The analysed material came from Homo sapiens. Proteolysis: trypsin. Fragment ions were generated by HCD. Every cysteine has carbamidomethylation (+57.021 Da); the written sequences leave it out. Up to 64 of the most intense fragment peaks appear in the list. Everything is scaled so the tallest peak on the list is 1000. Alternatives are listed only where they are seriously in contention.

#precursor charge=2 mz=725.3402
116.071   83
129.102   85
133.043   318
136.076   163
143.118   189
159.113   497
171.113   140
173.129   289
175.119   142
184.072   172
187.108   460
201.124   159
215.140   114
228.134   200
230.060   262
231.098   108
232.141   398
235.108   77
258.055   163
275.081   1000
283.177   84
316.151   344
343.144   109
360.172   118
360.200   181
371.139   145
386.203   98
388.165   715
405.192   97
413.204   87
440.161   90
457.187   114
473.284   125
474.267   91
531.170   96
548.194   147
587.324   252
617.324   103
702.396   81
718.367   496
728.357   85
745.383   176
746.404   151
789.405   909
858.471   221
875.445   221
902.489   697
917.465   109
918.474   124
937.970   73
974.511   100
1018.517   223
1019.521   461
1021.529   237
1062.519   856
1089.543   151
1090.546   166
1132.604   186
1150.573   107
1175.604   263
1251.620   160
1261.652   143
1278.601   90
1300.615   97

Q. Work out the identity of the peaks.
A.
y1	175.119
y2	232.141
y3	360.200
y4	473.284
y5	587.324
y6	718.367
y7	789.405
y8	902.489
y9	1062.519
y10	1175.604
b2	275.081
b3	388.165
b4	548.194
b2-NH3	258.055
b3-NH3	371.139
b4-NH3	531.170
a1	133.043
a3	360.172
internal-NL	228.134

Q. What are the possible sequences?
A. CNLCLAMNLQGR - 0.99

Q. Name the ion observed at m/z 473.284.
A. At m/z 473.284 the ion is y4, which denotes the last 4 residues (LQGR), charge 1+.

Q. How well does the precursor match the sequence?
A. The calculated value is m/z 725.3416, and the resulting error is -1.9 ppm.